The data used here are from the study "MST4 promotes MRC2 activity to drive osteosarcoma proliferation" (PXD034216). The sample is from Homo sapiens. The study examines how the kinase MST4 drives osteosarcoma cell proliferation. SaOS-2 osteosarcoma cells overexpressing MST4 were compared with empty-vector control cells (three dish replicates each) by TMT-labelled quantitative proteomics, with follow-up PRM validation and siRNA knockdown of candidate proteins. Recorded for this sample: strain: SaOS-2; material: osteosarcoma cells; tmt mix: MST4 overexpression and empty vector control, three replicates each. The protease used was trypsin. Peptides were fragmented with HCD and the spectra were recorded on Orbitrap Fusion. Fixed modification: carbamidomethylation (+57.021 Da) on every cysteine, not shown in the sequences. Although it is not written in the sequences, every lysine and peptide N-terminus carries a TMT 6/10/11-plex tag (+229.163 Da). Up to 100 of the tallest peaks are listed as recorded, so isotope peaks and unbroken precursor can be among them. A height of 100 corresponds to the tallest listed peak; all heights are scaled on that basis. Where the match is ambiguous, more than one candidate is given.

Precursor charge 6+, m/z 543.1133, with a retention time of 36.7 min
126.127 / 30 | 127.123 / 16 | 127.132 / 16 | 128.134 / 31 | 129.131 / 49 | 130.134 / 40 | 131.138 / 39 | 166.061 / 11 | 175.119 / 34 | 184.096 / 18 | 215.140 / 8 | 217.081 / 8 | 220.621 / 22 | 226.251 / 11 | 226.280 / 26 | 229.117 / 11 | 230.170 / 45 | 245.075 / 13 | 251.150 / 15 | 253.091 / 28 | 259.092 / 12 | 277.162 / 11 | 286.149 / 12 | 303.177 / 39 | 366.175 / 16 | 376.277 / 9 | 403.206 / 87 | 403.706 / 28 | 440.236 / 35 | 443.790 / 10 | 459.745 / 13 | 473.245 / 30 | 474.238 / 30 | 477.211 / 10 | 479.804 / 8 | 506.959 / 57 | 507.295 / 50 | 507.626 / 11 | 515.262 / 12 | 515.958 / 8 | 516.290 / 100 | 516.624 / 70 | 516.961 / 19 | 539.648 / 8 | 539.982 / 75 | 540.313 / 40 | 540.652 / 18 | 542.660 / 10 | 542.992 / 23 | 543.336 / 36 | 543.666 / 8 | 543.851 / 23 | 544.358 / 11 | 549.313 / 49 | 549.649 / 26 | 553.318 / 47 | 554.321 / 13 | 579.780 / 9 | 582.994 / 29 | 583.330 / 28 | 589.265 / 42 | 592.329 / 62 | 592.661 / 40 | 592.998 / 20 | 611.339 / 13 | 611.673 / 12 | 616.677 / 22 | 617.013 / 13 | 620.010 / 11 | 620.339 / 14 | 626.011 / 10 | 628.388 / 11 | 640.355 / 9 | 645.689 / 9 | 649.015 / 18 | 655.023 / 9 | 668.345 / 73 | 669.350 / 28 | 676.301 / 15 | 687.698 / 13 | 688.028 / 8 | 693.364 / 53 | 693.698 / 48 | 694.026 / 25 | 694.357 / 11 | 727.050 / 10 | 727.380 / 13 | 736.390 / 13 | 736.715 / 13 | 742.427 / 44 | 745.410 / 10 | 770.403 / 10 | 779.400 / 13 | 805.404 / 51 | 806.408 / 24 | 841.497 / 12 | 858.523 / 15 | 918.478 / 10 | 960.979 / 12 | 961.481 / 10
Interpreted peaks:
y(1) 175.119
y(2) 303.177
y(3) 440.236
y(3)++ 220.621
y(4) 553.318
y(4)++ 277.162
y(5) 668.345
y(6) 805.404
y(6)++ 403.206
y(7) 918.478
y(7)++ 459.745
y(17)+++ 770.403
b(2) 474.238
b(3) 589.265
b(4) 676.301
b(6)++ 473.245
b(9)+++ 516.290
b(10)+++ 549.313
b(11)+++ 592.329
b(12)+++ 626.011
b(13)+++ 655.023
b(14)+++ 693.364
b(16)+++ 779.400
y(2)-NH3 286.149
y(8)-H2O++ 515.262
y(9)-H2O++ 579.780
internal DE-CO 217.081
internal VE 229.117
internal DE 245.075
internal IH 251.150
internal HD 253.091
internal EE 259.092
internal IHD 366.175
tag ion 230.170
reporter 126.127
reporter 127.123
reporter 127.132
reporter 128.134
reporter 129.131
reporter 130.134
reporter 131.138
y(6)++ M+1 403.706
b(9)+++ M+1 516.624
b(9)+++ M+2 516.961
b(10)+++ M+1 549.649
y(4) M+1 554.321
b(11)+++ M+1 592.661
b(11)+++ M+2 592.998
y(5) M+1 669.350
b(14)+++ M+1 693.698
y(6) M+1 806.408
Top candidate: EDDSIRPFKVETSDEEIHDLHQR [high, 99%]
Mods: only the fixed ones
Formula: C134[13C]8H223N37[15N]2O48
Theoretical neutral mass: 3252.6417 Da
Explained intensity: 64%
Cleavages seen: 17 of 22
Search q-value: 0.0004
Precursor neutral mass: 3252.636 Da
Stretches of unproven order: E1-D2, I5-R6, P7-K9